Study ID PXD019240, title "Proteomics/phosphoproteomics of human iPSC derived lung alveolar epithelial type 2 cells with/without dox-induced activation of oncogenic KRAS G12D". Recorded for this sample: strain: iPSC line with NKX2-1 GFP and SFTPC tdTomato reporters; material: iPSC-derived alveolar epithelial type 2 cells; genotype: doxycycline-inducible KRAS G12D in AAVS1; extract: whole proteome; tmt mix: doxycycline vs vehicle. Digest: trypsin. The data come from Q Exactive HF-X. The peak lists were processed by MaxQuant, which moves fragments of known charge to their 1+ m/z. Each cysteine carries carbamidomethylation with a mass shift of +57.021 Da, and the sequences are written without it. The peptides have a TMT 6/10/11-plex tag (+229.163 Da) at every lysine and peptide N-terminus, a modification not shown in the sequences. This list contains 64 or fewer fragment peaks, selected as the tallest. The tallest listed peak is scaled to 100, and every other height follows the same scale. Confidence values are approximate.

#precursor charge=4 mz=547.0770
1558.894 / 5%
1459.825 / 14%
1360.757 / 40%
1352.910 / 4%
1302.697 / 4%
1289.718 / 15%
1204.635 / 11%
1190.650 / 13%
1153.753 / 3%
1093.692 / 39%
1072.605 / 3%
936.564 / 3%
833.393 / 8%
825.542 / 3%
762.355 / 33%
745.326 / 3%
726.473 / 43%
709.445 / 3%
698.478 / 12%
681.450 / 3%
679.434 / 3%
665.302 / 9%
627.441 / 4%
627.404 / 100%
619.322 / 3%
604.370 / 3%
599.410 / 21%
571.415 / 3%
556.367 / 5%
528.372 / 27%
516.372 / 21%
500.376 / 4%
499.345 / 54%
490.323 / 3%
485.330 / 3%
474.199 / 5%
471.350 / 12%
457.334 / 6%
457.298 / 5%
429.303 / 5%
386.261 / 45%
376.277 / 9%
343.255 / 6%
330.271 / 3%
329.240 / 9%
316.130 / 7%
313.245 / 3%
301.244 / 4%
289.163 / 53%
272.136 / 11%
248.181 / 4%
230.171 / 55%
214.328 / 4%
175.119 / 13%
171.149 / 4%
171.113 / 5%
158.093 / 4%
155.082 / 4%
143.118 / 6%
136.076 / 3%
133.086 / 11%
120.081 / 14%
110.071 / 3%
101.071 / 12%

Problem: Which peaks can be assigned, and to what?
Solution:
- b4, 627.404
- tag ion, 230.171
- b3, 499.345
- y2, 289.163
- b2, 386.261
- b5, 726.473
- y11, 1360.757
- y7, 762.355
- internal AVK, 528.372
- a4, 599.410
- y10, 1289.718
- y12, 1459.825
- Imm-F, 120.081
- y9, 1190.650
- y1, 175.119
- Imm-Q, 101.071
- a5, 698.478
- a3, 471.350
- y2-NH3, 272.136
- y6, 665.302
- b1, 329.240
- y8, 833.393
- internal GL-CO, 143.118
- internal VK, 457.334
- y13, 1558.894
- internal GL, 171.113
- internal KA, 429.303
- internal PGFGD, 474.199
- internal PG, 155.082
- internal VAVK, 627.441
- a1, 301.244
- b9, 1352.910
- y1-NH3, 158.093
- b5-NH3, 709.445
- b6, 825.542
- y7-NH3, 745.326

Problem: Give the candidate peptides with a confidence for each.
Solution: VGLQVVAVKAPGFGDNR (99%)

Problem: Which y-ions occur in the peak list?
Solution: y1, y2, y6, y7, y8, y9, y10, y11, y12 and y13.

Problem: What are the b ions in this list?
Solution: b1, b2, b3, b4, b5, b6 and b9.

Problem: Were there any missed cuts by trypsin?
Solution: It contains 1, located after K9.